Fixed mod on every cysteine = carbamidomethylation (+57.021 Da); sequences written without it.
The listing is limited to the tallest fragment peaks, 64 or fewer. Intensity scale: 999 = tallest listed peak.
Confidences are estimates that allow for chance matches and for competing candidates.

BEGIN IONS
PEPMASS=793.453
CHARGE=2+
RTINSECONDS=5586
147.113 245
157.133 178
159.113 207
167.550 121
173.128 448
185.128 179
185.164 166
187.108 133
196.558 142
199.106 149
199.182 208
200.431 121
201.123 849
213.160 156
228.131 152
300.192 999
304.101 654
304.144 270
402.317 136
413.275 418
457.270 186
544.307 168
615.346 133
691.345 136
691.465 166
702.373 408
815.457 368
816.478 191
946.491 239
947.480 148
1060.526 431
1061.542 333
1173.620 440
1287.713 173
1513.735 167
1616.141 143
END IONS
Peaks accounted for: {"y1": 147.11, "a2": 173.13, "internal LV-CO": 185.16, "b2": 201.12, "internal LV": 213.16, "internal LN": 228.13, "b3": 300.19, "b4": 413.28, "y5": 457.27, "y6": 544.31, "y7": 615.35, "y8": 702.37, "y9": 815.46, "y10": 946.49, "y11": 1060.53, "y12": 1173.62}
Putative peptide: SLVILNMISASGGPVK - near certain
Modified residues: none
Calculated monoisotopic mass: 1584.8909 Da
Explained intensity: 59%
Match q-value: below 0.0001
Protein match: MTOR associated protein, eak-7 homolog (MEAK7, F1MTK2)
Protein positions: 107-122
Protein's organism: Bos taurus
Precursor neutral mass: 1584.891 Da
Stretches of unproven order: S1-L2, G12-V15

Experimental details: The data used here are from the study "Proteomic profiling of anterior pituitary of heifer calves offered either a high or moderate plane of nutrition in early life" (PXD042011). The sample is from Bos taurus. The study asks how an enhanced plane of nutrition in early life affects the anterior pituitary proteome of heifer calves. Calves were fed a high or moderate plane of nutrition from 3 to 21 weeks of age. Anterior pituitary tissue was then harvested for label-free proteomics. Sample details: material: anterior pituitary; time: 21 weeks of age. Proteolysis was carried out with trypsin. These are HCD spectra acquired on Q Exactive HF.